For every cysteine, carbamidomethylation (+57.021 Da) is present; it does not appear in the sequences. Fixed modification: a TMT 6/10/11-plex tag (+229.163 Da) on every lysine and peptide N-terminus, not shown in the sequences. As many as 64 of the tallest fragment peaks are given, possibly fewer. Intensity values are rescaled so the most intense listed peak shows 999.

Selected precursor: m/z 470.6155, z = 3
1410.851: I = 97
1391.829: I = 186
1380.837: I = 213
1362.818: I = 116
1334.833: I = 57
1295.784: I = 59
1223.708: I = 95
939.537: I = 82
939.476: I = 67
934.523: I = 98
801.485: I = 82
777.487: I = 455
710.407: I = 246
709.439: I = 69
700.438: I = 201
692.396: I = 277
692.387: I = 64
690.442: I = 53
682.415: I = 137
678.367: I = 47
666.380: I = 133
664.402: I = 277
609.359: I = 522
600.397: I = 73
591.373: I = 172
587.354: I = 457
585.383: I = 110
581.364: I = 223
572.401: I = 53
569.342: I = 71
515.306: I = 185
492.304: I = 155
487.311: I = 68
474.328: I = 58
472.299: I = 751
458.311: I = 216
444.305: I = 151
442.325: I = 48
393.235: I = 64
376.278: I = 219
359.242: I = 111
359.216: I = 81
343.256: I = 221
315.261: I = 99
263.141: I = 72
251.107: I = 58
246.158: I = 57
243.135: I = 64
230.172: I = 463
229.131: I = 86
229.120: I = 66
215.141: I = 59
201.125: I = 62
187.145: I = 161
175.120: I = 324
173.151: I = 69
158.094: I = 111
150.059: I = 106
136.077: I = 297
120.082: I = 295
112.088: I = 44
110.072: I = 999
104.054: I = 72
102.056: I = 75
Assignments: 175.120 is y1 +R, 246.158 is y2 +A, 359.242 is y3 +L, 458.311 is y4 +V, 587.354 is y5 +E, 700.438 is y6 +I, 801.485 is y7 +T, 343.256 is b1 +L, 472.299 is b2 +E, 609.359 is b3 +H, 710.407 is b4 +T, 158.094 is y1-NH3, 229.131 is y2-NH3, 569.342 is y5-H2O, 692.396 is b4-H2O, 934.523 is b6-H2O, 315.261 is a1, 444.305 is a2, 581.364 is a3, 682.415 is a4, 187.145 is internal TI-CO, 201.125 is internal EV-CO, 215.141 is internal TI, 229.120 is internal EV, 243.135 is internal IE, 102.056 is Imm-E, 110.072 is Imm-H, 112.088 is Imm-R-NH3, 230.172 is whole tag
Possible identities: {"LEHTIEVLAR": "confident, 99%"}
Chemical formula: C60[13C]4H109N16[15N]O18
Mass error: +0.4 ppm
Bond coverage: 9 of 9
Source protein: DUF883 domain-containing protein (H16_A0157, Q0KFB2)
Position in protein: 51-60
Peptide ends: one end was not made by the enzyme

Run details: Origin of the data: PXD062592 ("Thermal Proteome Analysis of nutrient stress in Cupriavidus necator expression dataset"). The sample is from Cupriavidus necator H16. Digestion enzyme: trypsin. Measured on Q Exactive. Processing: isotope clusters collapsed and converted to charge 1; other peaks left as measured.